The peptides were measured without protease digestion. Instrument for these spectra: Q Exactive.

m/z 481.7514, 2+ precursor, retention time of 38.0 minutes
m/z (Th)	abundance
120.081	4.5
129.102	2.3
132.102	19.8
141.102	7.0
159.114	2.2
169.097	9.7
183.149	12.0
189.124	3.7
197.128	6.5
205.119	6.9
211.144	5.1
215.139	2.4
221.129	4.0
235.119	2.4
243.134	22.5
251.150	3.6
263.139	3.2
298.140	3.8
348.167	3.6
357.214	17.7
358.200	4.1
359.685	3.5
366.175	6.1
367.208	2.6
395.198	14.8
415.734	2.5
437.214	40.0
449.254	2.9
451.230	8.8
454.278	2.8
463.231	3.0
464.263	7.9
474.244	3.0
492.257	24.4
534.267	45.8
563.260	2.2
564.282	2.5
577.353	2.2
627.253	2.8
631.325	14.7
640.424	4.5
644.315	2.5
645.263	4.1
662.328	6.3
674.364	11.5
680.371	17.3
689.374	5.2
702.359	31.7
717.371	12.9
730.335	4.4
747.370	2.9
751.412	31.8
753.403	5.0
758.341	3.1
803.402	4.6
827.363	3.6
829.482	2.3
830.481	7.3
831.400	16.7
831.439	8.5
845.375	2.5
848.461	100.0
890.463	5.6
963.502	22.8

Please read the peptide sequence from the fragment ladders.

Converting the precursor at m/z 481.7514 (2+) to neutral mass gives 961.488 Da.

b series read N-terminus first; origin at a proton (1.007):
b2 251.150: +250.143 = possibly H + L/I
b3 366.175: +115.025 = D
b4 437.214: +71.039 = A
b5 534.267: +97.053 = P
b6 631.325: +97.058 = P
b7 702.359: +71.034 = A
b8 831.400: +129.041 = E
From the end of the b ladder to the whole peptide (MH+, less water): 113.08 = L/I

These singly charged ions give only part of the sequence: [gap 250.143]DAPPAEL. L stands for leucine or isoleucine, which have the same mass.

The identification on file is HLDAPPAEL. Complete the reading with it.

The gap of 250.143 is HL, calculated 250.143.
The peptide's calculated mass is 961.487 Da.

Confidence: confident
Peaks accounted for: y1+ +L at 132.102; b2+ +HL at 251.150; b3+ +D at 366.175; b4+ +A at 437.214; b5+ +P at 534.267; b6+ +P at 631.325; b7+ +A at 702.359; b8+ +E at 831.400; y2-H2O+ at 243.134; b3-H2O+ at 348.167; a7+ at 674.364; a8+ at 803.402; int PAE at 298.140